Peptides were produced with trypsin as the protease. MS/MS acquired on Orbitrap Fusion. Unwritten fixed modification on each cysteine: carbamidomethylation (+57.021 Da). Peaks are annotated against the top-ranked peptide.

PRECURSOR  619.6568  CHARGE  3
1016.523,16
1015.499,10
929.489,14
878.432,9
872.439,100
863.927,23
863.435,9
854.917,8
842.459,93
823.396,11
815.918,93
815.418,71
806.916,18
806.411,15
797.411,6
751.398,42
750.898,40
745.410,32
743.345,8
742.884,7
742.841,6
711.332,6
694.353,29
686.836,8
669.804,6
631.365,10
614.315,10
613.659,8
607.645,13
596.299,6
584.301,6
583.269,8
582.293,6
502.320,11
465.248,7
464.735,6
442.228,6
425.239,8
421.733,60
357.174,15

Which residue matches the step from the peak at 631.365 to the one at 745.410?
Taking the difference yields 114.045, in agreement with asparagine (N), residue mass 114.043.

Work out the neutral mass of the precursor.
It is 1855.949 Da, since (m/z − 1.00728) × 3 gives that value.

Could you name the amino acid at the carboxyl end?
Lysine, i.e. K.

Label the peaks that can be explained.
mz,ion
502.320,y4
631.365,y5
745.410,y6
842.459,y7
421.733,y7(2+)
929.489,y8
465.248,y8(2+)
1016.523,y9
694.353,y12(2+)
750.898,y13(2+)
815.418,y14(2+)
872.439,y15(2+)
357.174,b3
584.301,b5
464.735,b8(2+)
1015.499,b9
742.841,b13(2+)
806.411,y14-H2O(2+)
863.435,y15-H2O(2+)
863.927,y15-NH3(2+)
669.804,b12-NH3(2+)
613.659,precursor-H2O(3+)
583.269,internal-PNEEL
743.345,b13(2+) M+1
751.398,y13(2+) M+1
806.916,y14-H2O(2+) M+1
815.918,y14(2+) M+1

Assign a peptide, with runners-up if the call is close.
  INELNKESSPNEELIK (almost certain)

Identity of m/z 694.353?
The annotation at m/z 694.353 is y12(2+), which stands for the last 12 residues (NKESSPNEELIK), charge 2+.